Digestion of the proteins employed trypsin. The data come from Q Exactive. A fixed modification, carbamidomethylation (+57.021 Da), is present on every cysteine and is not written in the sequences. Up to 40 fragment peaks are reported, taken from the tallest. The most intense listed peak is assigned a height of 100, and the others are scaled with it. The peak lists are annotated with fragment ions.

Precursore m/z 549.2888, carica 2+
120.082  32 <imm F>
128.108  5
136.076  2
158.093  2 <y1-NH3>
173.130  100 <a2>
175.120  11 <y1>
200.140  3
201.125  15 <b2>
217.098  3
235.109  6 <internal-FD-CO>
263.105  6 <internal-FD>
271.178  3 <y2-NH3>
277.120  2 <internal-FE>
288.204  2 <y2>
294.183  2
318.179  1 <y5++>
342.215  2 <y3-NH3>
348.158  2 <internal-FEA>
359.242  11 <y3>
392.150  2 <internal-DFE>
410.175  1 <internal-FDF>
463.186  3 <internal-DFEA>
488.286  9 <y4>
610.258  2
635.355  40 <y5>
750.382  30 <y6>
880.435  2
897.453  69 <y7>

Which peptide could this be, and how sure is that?
#1 SIFDFEAIR [99%]

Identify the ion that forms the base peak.
m/z 173.130 is identified as a2, representing the first 2 residues (SI), charge 1+, minus CO.

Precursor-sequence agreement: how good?
The m/z should be 549.2849 in theory, so the error is +7.0 ppm.

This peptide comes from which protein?
Probable phosphoglucomutase, cytoplasmic 1 (At1g23190, O49299), residues 206 to 214; number of other genes with the same peptide: 4.

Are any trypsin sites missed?
The peptide contains none.